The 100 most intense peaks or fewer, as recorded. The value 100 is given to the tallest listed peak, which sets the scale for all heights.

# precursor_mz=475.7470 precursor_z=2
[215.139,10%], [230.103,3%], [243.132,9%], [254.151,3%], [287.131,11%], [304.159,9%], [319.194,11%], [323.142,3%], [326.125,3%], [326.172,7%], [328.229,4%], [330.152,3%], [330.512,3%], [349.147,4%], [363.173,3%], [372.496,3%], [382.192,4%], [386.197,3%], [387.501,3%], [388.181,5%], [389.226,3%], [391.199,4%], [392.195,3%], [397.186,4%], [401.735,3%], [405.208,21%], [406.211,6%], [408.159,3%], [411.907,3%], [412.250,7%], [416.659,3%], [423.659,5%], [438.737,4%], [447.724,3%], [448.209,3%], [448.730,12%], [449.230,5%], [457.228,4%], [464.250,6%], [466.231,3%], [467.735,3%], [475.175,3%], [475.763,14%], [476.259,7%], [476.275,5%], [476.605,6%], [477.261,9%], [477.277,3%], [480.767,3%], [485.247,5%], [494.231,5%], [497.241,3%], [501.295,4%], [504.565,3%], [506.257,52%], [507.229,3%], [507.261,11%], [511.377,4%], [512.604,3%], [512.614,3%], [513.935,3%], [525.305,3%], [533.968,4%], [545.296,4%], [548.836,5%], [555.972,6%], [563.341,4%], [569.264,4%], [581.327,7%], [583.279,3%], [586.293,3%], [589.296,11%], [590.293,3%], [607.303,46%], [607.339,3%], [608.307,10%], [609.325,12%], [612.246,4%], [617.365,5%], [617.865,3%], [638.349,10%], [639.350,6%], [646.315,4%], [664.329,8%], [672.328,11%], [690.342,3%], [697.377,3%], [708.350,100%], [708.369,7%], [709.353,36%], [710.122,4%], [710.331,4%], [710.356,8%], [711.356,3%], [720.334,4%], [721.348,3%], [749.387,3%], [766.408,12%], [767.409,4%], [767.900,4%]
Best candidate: EITTTTER
Certainty: probable, 90%
Elemental formula: C38H67N11O17
Monoisotopic mass: 949.4716 Da
Matched intensity: 48%
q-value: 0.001
Species: Cicer arietinum
Observed mass: 949.479 Da
Peaks accounted for: 215.139 -> a2; 243.132 -> b2; 287.131 -> y2-NH3; 304.159 -> y2; 326.172 -> b3-H2O; 388.181 -> y3-NH3; 405.208 -> y3; 406.211 -> y3 isotope; 506.257 -> y4; 507.261 -> y4 isotope; 589.296 -> y5-H2O; 607.303 -> y5; 608.307 -> y5 isotope; 690.342 -> y6-H2O; 708.350 -> y6; 709.353 -> y6 isotope; 710.356 -> y6 2nd isotope; 711.356 -> y6 3rd isotope

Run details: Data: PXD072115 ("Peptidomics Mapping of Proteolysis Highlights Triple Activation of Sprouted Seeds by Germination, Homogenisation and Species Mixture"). Note that the instrument was timsTOF Pro.